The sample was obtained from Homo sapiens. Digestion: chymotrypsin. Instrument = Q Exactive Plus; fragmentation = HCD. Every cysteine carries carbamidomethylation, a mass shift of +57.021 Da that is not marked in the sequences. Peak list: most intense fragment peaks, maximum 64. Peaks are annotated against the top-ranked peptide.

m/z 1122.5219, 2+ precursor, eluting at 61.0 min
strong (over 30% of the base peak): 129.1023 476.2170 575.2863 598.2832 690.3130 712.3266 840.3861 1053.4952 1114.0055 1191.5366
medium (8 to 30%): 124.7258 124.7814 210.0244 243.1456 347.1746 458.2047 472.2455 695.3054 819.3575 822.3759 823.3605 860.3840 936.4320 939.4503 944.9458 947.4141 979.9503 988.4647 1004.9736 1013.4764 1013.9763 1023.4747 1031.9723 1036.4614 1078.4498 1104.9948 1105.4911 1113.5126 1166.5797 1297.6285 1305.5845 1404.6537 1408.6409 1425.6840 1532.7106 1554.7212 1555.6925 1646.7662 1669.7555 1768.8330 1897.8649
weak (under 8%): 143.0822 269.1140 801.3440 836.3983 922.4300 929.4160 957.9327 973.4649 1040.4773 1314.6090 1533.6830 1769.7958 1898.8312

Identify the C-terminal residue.
Tyrosine, symbol Y.

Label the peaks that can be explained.
y2 +SY 269.1140, y5 +KNS 598.2832, y6 +N 712.3266, y7 +Q 840.3861, y8 +V 939.4503, y9 +N 1053.4952, y10 +L 1166.5797, y11 +M 1297.6285, y12 +Q 1425.6840, y13 +E 1554.7212, y14 +D 1669.7555, y15 +V 1768.8330, y16 +E 1897.8649, y17(2+) +K 1013.4764, b3 +SMK 347.1746, b4 +E 476.2170, b5 +V 575.2863, b6 +D 690.3130, b7 +E 819.3575, b8 +Q 947.4141, b9 +M 1078.4498, b10 +L 1191.5366, b11 +N 1305.5845, b12 +V 1404.6537, b13 +Q 1532.7106, b14 +N 1646.7662, b16(2+) +KN 944.9458, b17(2+) +S 988.4647, b18(2+) +S 1031.9723, y6-17 695.3054, y7-18 822.3759, y7-17 823.3605, y8-17 922.4300, y9-17 1036.4614, y12-17 1408.6409, y17-17(2+) 1004.9736, b4-18 458.2047, b7-18 801.3440, b8-18 929.4160, b16-17(2+) 936.4320, b17-17(2+) 979.9503, b18-17(2+) 1023.4747, prec-18(2+) 1113.5126, prec-17(2+) 1114.0055, int NK 243.1456, y17(2+) iso1 1013.9763

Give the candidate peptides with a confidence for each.
SMKEVDEQMLNVQNKNSSY (prob. 99%)

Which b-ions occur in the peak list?
b3, b4, b5, b6, b7, b8, b9, b10, b11, b12, b13, b14, b16, b17 and b18.

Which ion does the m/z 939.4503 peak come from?
m/z 939.4503 is y8: the last 8 residues (VQNKNSSY), charge 1+.

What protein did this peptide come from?
Tubulin beta-4B chain (TUBB4B, P68371), residues 322 to 340; number of other genes with the same peptide: 3.

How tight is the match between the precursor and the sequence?
The calculated m/z comes out at 1122.5172, for an error of +4.2 ppm.